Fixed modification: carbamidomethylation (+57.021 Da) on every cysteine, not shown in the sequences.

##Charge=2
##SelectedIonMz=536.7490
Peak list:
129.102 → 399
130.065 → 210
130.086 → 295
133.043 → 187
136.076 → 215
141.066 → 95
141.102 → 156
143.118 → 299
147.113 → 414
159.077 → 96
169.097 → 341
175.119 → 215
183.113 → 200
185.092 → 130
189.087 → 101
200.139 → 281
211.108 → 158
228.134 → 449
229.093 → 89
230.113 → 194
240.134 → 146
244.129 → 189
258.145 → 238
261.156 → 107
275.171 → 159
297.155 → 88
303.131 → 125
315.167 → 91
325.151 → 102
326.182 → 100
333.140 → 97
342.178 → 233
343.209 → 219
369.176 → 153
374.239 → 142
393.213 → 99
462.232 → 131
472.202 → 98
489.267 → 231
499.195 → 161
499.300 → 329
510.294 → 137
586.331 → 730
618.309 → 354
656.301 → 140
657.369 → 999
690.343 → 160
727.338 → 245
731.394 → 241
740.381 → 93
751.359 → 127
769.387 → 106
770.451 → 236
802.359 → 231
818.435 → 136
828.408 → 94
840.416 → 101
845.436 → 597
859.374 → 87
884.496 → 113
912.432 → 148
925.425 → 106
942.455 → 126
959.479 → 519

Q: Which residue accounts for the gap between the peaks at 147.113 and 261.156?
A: The peaks are 114.043 apart, matching asparagine (N) with residue mass 114.043.

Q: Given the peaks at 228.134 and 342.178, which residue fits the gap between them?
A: The separation is 114.044, consistent with asparagine (N) at residue mass 114.043.

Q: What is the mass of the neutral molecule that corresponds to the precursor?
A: Neutral mass: 1071.483 Da; formula: (m/z − 1.00728) × 2.

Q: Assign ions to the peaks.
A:
y1: 147.113
y2: 261.156
b2: 228.134
b3: 342.178
y1-H2O: 129.102
y1-NH3: 130.086
y2-NH3: 244.129
b2-NH3: 211.108
b3-NH3: 325.151
a2: 200.139
immonium Y: 136.076

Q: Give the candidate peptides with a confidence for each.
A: INNIY[Phospho]NNK (0.99)

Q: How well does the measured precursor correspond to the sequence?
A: The computed m/z is 536.7448; the error is therefore +7.8 ppm.

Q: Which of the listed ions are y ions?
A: y1 and y2.